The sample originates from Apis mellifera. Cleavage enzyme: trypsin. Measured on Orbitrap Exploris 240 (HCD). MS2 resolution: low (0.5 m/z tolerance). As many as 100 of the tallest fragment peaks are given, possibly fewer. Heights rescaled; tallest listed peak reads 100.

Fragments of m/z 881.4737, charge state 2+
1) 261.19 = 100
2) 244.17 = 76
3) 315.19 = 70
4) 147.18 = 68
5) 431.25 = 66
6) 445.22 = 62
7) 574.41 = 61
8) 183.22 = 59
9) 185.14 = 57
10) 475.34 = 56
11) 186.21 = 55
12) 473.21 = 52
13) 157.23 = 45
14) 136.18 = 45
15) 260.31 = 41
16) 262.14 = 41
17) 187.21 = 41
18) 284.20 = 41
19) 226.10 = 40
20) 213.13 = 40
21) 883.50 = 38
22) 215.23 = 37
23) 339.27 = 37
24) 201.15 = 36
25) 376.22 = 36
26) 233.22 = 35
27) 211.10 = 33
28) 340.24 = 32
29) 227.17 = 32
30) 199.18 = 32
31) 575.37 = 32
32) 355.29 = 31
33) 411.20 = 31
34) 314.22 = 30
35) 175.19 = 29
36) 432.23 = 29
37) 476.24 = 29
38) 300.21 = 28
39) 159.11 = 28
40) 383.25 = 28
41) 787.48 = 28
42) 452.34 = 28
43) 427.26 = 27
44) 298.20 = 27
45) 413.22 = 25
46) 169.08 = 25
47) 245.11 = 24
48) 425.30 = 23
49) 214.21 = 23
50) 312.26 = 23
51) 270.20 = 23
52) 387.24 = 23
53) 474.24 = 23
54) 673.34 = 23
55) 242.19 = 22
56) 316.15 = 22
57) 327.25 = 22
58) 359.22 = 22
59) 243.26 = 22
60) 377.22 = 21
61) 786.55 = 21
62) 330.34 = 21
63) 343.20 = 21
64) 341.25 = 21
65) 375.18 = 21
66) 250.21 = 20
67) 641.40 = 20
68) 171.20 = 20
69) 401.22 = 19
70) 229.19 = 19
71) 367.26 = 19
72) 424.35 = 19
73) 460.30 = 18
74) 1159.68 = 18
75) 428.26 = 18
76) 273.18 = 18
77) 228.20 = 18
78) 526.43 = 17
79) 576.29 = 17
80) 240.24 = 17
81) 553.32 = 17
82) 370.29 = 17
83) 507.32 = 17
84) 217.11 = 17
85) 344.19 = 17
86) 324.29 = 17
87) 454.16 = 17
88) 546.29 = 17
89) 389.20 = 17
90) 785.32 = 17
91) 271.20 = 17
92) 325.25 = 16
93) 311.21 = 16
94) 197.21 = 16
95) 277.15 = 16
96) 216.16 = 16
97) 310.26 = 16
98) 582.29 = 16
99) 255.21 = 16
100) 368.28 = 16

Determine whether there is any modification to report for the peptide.
No modifications to list.

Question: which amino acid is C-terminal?
Lysine (K).

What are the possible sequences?
1) IAENYGNTLLVVVDNK (99%)

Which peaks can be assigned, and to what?
147.18 = y1 | 261.19 = y2 | 376.22 = y3 | 475.34 = y4 | 574.41 = y5 | 673.34 = y6 | 786.55 = y7 | 185.14 = b2 | 314.22 = b3 | 428.26 = b4 | 359.22 = y3-NH3 | 411.20 = b4-NH3 | 157.23 = a2 | 136.18 = immonium Y

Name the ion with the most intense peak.
The ion at m/z 261.19 is y2, corresponding to the last 2 residues (NK), charge 1+.

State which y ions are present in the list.
y1, y2, y3, y4, y5, y6 and y7.

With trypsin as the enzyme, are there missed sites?
No site was missed.